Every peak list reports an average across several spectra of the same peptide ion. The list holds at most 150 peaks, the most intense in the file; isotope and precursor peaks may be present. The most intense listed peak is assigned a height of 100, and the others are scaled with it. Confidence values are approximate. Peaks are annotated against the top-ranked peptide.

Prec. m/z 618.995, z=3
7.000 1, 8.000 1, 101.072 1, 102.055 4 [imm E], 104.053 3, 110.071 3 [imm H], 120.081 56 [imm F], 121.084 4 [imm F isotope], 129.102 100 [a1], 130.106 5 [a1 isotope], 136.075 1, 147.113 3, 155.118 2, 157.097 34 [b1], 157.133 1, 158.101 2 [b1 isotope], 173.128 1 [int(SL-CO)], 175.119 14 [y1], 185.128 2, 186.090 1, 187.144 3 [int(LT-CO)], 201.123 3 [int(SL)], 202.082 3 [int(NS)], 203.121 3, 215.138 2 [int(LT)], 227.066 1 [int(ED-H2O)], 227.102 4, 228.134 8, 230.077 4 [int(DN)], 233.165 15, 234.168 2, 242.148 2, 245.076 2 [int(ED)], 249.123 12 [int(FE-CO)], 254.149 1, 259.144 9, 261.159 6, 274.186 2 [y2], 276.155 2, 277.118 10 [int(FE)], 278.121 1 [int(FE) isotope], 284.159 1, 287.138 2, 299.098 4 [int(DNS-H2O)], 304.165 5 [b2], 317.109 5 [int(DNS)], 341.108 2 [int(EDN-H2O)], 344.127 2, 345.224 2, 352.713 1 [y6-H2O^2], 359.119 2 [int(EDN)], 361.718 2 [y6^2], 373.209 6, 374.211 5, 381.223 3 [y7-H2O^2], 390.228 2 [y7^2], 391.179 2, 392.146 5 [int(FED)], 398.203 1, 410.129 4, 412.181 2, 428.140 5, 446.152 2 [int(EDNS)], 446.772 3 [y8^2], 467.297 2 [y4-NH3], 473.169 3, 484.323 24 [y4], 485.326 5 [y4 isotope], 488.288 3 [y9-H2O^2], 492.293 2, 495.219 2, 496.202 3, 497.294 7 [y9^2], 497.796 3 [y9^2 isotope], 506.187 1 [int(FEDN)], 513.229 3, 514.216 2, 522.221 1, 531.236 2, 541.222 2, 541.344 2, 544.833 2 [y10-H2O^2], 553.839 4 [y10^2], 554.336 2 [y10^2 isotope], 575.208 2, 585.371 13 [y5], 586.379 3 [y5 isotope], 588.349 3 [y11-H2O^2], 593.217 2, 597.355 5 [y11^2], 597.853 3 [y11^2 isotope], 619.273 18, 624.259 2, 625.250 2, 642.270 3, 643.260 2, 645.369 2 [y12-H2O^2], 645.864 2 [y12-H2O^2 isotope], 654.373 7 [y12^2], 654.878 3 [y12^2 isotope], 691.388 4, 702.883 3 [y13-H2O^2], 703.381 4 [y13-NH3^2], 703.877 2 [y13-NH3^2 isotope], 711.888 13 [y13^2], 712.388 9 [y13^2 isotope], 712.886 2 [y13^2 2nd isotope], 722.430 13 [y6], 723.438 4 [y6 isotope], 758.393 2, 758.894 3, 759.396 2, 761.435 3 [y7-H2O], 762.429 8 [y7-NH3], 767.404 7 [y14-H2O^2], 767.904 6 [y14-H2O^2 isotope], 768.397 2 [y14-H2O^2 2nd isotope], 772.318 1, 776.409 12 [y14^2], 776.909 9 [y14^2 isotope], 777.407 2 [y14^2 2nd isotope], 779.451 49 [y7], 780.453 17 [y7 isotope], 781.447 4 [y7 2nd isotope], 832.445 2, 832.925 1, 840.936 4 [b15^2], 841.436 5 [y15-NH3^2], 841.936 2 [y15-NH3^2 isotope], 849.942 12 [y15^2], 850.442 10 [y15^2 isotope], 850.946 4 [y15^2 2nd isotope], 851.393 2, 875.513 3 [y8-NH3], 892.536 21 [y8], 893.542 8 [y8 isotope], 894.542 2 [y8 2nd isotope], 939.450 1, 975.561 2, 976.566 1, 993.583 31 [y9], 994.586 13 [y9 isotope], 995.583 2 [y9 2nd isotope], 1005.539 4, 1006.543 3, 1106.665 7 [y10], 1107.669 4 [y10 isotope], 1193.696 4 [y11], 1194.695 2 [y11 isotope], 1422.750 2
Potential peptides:
  [Carbamyl]-IFEDNSLTIGHTPLVR: 0.99
PTMs: carbamylation on the N-terminus
Formula: C82H131N23O26
Cleavages seen: 14 of 15
Protein: Cysteine synthase A (cysK, P0ABK5)
Species: Escherichia coli

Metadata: The origin of the sample is Escherichia coli. Method used for fragmentation: HCD.